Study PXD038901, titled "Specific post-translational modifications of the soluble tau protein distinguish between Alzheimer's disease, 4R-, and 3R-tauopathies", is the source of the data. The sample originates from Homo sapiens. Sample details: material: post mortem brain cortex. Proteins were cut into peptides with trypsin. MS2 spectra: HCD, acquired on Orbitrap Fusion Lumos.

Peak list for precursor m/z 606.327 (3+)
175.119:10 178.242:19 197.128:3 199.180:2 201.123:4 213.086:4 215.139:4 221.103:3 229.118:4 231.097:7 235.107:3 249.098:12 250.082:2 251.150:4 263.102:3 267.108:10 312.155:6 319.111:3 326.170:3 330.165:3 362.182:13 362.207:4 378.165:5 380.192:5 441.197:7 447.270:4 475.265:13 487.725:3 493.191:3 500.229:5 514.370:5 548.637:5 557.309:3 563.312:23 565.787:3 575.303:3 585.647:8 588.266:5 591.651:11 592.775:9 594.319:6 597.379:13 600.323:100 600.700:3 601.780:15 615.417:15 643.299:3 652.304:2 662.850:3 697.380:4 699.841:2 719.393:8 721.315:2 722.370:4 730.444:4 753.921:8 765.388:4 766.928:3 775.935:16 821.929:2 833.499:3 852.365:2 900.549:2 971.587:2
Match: no reliable match
Measured neutral mass: 1815.959 Da